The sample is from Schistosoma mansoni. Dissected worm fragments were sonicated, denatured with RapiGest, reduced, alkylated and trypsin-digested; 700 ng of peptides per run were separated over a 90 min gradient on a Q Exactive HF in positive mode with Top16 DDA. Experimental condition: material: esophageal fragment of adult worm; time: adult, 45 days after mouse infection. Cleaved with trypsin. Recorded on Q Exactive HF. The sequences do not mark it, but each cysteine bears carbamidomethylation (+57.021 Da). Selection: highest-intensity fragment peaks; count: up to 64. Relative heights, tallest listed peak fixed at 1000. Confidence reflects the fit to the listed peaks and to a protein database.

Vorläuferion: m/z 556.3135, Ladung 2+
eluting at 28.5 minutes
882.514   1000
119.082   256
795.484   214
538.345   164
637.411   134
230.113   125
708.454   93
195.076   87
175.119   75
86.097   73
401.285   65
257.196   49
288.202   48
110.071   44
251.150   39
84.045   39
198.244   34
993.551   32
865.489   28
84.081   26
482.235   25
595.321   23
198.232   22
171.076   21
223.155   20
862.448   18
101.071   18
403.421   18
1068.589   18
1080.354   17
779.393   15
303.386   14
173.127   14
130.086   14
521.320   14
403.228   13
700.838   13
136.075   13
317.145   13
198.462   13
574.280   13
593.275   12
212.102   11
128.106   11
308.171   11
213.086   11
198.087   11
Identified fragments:
y(1) +R 175.119
y(2) +L 288.202
y(3) +I 401.285
y(4) +H 538.345
y(5) +V 637.411
y(6) +A 708.454
y(7) +S 795.484
y(8) +S 882.514
b(2) +TQ 230.113
b(3) +S 317.145
b(6) +SAV 574.280
y(4)-NH3 521.320
y(8)-NH3 865.489
y(9)-NH3 993.551
b(2)-H2O 212.102
b(2)-NH3 213.086
HI-CO internal 223.155
HI internal 251.150
AVH internal 308.171
immonium Q-NH3 84.045
immonium L/I 86.097
immonium Q 101.071
immonium H 110.071
Top hit: TQSSAVHILR - 99%
Molecular formula: C47H82N16O15; Mass error: -1.9 ppm; Intensity explained: 75%; Bonds covered: 8 of 9; Residues whose order the peaks leave open: T1-Q2